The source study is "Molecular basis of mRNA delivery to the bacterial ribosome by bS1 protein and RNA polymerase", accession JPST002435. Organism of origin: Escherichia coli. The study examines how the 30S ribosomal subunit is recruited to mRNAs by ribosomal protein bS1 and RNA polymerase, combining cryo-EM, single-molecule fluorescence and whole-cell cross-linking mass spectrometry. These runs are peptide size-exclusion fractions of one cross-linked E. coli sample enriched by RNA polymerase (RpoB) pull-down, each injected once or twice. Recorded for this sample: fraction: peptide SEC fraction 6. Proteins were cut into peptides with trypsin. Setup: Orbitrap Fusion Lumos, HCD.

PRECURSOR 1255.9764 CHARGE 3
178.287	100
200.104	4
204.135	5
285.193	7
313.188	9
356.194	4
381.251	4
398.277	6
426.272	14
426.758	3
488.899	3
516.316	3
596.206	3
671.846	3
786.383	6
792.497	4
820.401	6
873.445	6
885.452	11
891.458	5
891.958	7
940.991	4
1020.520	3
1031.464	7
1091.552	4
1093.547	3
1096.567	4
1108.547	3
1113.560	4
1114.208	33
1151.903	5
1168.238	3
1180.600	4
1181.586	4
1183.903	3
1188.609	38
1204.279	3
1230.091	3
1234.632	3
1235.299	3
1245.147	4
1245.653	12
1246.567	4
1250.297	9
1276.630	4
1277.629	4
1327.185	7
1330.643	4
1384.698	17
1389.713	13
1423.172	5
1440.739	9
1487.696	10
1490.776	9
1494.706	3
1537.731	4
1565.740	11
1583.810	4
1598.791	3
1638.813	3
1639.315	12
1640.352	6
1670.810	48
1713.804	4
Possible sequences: no confident match
Observed mass: 3764.907 Da